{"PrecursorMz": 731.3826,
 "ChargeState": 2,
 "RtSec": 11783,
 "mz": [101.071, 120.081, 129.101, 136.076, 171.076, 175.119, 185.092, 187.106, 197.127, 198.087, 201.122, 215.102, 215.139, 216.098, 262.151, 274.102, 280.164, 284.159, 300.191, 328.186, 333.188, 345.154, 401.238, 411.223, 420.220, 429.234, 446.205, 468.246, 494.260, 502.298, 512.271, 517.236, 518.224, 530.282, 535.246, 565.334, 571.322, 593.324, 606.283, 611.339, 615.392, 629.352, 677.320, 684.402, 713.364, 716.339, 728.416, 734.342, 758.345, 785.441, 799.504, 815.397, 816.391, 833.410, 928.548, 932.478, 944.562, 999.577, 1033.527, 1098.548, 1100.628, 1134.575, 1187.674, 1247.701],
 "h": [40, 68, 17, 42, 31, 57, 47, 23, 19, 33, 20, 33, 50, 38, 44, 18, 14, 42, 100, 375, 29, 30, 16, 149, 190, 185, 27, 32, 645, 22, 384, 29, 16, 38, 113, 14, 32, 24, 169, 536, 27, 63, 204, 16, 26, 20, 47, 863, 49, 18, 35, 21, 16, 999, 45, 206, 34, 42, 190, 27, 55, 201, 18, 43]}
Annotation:
y9+ 833.410
y8+ 734.342
b6-H2O+ 611.339
b5-H2O+ 512.271
b3+ 328.186
y10+ 932.478
y7+ 677.320
y12+ 1134.575
y4+ 420.220
y11+ 1033.527
b4+ 429.234
y6+ 606.283
b4-H2O+ 411.223
y5+ 535.246
a3+ 300.191
b6+ 629.352
y1+ 175.119
int. IT 215.139
b7+ 728.416
y2+ 262.151
b5+ 530.282
b2+ 215.102
y3+ 333.188
y5-H2O+ 517.236
a2+ 187.106
y9-H2O+ 815.397
int. TV 201.122
int. IT-H2O 197.127
int. ADS 274.102
b8+ 785.441
a4+ 401.238
y9-NH3+ 816.391
y5-NH3+ 518.224
Candidate: [+27.9949]-SVITTVVGAADSASR (moderate) or S[+27.9949]VITTVVGAADSASR (very weak)
Positional isomers that this scan does not fully resolve.
Observed mass: 1460.751 Da

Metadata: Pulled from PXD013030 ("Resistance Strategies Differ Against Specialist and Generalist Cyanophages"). Sample details: organism: Synechococcus; treatment: cyanophage infection. Protease for the digest: trypsin. Spectra were recorded on Q Exactive using HCD fragmentation.